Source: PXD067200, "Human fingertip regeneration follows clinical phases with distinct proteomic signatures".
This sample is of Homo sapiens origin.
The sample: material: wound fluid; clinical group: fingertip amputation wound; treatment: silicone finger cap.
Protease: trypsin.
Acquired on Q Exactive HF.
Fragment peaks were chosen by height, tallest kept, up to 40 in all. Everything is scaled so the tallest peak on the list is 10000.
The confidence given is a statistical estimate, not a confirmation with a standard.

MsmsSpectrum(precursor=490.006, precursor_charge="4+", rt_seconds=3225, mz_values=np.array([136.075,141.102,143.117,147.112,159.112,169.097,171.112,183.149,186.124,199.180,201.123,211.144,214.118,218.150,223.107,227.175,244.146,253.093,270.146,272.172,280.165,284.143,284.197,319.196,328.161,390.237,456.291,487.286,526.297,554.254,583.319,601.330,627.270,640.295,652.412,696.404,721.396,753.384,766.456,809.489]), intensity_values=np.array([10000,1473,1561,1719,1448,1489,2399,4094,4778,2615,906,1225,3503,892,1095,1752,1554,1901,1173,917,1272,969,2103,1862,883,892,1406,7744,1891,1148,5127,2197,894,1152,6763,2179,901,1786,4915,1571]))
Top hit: HDTSLKPIS(fo)VSYNPATAK - 15%; or HDTSLKPISVS(fo)YNPATAK - 15%; or another sequence or form - 70%
Observed mass: 1955.995 Da
Assigned peaks, taking the likeliest candidate: 147.112 [y1] | 218.150 [y2] | 319.196 [y3] | 390.237 [y4] | 487.286 [y5] | 244.146 [y5^2+] | 601.330 [y6] | 253.093 [b2] | 554.254 [b5] | 201.123 [y2-17] | 583.319 [y6-18] | 270.146 [internal PAT] | 136.075 [imm Y]